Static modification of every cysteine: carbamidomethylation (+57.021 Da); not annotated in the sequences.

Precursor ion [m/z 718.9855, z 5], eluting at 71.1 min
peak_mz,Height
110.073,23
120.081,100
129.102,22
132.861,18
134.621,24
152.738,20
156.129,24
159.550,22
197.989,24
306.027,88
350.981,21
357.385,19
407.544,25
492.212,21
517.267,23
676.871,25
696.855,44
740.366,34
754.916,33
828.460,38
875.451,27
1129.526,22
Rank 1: SSKDVPLTIKDPAVGFLETISPGYSIHTYLWR, probability 0.60
Measured neutral mass: 3589.891 Da
Peak labels: 110.073 (imm(H)), 120.081 (imm(F)), 517.267 (b5), 676.871 (b13²⁺), 696.855 (y11²⁺), 740.366 (y12²⁺), 754.916 (b15²⁺), 828.460 (b8), 875.451 (y6)

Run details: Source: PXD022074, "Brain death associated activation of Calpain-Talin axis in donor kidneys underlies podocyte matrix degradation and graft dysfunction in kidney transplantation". The biological material was derived from Homo sapiens. Experimental condition: run type: fraction series; material: kidney cortex biopsy, pooled; fraction: gel slice 12. Protein digestion was performed with trypsin. Instrument used: Q Exactive HF.